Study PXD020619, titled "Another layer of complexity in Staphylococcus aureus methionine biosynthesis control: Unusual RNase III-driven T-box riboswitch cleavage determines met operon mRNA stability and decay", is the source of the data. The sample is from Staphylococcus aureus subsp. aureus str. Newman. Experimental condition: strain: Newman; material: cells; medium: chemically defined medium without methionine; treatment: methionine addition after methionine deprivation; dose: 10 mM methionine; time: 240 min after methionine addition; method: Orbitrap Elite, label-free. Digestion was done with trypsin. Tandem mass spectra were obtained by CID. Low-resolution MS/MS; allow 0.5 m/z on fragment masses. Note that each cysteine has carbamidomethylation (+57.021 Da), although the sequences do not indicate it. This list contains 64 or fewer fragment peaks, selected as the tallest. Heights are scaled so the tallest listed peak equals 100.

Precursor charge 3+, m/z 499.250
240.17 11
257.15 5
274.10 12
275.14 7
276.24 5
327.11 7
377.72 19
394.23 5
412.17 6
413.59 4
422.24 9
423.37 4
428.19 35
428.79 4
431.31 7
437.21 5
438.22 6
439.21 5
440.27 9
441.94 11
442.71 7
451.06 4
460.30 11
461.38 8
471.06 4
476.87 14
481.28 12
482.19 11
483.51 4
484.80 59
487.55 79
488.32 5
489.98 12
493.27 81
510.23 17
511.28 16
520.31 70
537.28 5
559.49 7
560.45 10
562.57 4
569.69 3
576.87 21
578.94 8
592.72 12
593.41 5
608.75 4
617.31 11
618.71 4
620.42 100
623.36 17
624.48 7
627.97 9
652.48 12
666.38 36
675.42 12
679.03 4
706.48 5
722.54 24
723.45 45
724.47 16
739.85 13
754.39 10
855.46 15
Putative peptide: QQSLAITHCYFK, probability 0.99
Calculated monoisotopic mass: 1494.7289 Da
Protein: Carboxylic ester hydrolase (NWMN_2350, A0A0H3KAD5)
Matched peaks: 620.42 y(10)++; 493.27 parent-H2O+++; 520.31 y(8)++ or b(9)++; 484.80 y(7)++; 666.38 b(11)-H2O++; 428.19 y(6)++; 576.87 y(9)++; 377.72 y(5)++; 510.23 b(5)-H2O; 623.36 b(6)-H2O; 855.46 y(6); 675.42 b(11)++ or y(11)-H2O++; 240.17 b(2)-NH3; 617.31 y(4); 754.39 y(5); 327.11 b(3)-NH3; 624.48 b(6)-H2O iso1; 257.15 b(2)